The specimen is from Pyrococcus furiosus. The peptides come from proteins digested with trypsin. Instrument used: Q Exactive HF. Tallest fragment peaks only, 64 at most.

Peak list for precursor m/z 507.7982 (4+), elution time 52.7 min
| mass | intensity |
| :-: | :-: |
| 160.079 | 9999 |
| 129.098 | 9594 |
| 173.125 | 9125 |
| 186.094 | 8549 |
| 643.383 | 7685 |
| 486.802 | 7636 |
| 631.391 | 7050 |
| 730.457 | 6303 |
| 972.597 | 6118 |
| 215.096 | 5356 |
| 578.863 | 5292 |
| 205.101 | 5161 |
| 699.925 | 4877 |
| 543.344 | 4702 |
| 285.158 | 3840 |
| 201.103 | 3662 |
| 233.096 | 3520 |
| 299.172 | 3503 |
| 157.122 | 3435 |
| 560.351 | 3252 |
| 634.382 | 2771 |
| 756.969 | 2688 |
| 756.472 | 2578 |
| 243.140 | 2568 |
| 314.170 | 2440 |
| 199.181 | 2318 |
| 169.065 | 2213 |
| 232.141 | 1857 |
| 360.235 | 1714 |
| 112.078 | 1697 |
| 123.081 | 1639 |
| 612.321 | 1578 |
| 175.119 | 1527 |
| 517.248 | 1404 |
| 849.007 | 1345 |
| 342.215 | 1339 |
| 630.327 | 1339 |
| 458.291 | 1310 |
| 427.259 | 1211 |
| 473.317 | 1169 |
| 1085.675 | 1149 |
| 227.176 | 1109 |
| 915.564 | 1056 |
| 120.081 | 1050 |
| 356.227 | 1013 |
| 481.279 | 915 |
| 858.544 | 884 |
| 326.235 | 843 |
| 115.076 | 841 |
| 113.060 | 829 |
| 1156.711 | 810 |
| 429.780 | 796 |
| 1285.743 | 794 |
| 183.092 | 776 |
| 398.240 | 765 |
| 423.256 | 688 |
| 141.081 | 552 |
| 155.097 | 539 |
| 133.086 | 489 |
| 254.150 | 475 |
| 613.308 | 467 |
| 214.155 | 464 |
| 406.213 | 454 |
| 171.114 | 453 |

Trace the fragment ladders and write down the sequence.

The precursor has m/z 507.7982 and charge 4+, which gives a neutral mass of 2027.164 Da.

y ladder (C-terminus first), start = water + proton (19.018):
y1 175.119: +156.101 = R
y2 232.141: +57.022 = G
y3 360.235: +128.094 = K
y4 473.317: +113.082 = L/I
y5 560.351: +87.034 = S
y6 631.391: +71.040 = A
y7 730.457: +99.066 = V
y8 858.544: +128.087 = K
y9 915.564: +57.020 = G
y10 972.597: +57.033 = G
y11 1085.675: +113.078 = L/I
y12 1156.711: +71.036 = A
Last y ion to MH+: 871.46 = an unread stretch

b ladder as read from the N-terminus, with a proton (1.007) as the base:
b2 233.096: +232.089 = a gap that fits M + T (order open)
b 517.248: +284.152 = a gap that fits Q + R (order open)
b 630.327: +113.079 = L/I

Given the precursor mass, the b ion at 630.327 and the y ion at 1156.711 break bonds that are 242.14 apart: a gap that fits E + L/I, or K + N (order open)

Partial sequence: <gap 232.089><gap 284.152>L<gap 242.14>ALGGKVASLKGR. Read L as L or I.

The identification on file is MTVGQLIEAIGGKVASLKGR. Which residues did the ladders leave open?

Gap 232.089 -> MT (232.088)
Gap 284.152 -> VGQ (284.148)
Gap 242.14 -> IE (242.127)
Total: 2027.156 Da calculated, 2027.164 Da from the precursor.

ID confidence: 99%
Peak assignments: 643.383: y13++, 486.802: y10++, 631.391: y6, 730.457: y7, 972.597: y10, 578.863: y12++, 205.101: a2, 699.925: y14++, 543.344: y11++, 285.158: internal-VGQ, 233.096: b2, 299.172: internal-GQL, 560.351: y5, 634.382: y13-H2O++, 756.969: y15++ isotope, 756.472: y15++, 314.170: internal-IEA, 199.181: internal-LI-CO, 232.141: y2, 360.235: y3, 612.321: b6-H2O, 175.119: y1, 517.248: b5, 849.007: y17++, 342.215: internal-GGKV, 630.327: b6, 458.291: y9++, 427.259: internal-LIEA, 473.317: y4, 1085.675: y11, 227.176: internal-LI, 915.564: y9, 356.227: internal-IGGK, 858.544: y8, 1156.711: y12, 429.780: y8++, 398.240: internal-VGQL, 613.308: b6-NH3, 171.114: internal-IG